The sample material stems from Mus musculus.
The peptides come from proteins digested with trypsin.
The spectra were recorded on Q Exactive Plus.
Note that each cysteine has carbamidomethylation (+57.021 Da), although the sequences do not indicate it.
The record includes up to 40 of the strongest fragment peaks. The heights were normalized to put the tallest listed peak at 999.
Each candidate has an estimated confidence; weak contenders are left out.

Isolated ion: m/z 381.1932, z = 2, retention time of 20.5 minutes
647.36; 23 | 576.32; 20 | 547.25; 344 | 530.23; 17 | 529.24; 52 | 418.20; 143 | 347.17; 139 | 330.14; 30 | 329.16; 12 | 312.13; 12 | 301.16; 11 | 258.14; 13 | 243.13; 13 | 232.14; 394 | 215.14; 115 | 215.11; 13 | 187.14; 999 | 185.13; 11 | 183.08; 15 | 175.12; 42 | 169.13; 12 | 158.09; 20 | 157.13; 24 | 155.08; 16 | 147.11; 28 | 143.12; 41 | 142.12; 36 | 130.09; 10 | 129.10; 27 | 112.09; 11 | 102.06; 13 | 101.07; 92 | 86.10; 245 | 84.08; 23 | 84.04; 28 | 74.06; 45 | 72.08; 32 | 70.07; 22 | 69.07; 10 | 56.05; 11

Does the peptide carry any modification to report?
Yep: deamidation on N5.

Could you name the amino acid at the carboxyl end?
That is arginine (R).

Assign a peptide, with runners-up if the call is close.
TIEAN(deam)GR
Certainty: confident

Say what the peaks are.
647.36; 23 unknown | 576.32; 20 unknown | 547.25; 344 y5 | 530.23; 17 unknown | 529.24; 52 y5-H2O | 418.20; 143 y4 | 347.17; 139 y3 | 330.14; 30 y3-NH3 | 329.16; 12 y3-H2O | 312.13; 12 unknown | 301.16; 11 unknown | 258.14; 13 unknown | 243.13; 13 internal IE | 232.14; 394 y2 | 215.14; 115 b2 | 215.11; 13 y2-NH3 | 187.14; 999 a2 | 185.13; 11 unknown | 183.08; 15 unknown | 175.12; 42 y1 | 169.13; 12 unknown | 158.09; 20 y1-NH3 | 157.13; 24 unknown | 155.08; 16 unknown | 147.11; 28 unknown | 143.12; 41 unknown | 142.12; 36 unknown | 130.09; 10 unknown | 129.10; 27 unknown | 112.09; 11 imm R-NH3 | 102.06; 13 imm E | 101.07; 92 unknown | 86.10; 245 imm L/I | 84.08; 23 unknown | 84.04; 28 imm E-H2O | 74.06; 45 a1 | 72.08; 32 unknown | 70.07; 22 unknown | 69.07; 10 unknown | 56.05; 11 unknown

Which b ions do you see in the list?
b2.

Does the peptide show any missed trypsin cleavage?
None were missed.

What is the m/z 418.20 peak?
What appears at m/z 418.20 is y4, namely the last 4 residues (ANGR), charge 1+.

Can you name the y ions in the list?
y1, y2, y3, y4 and y5.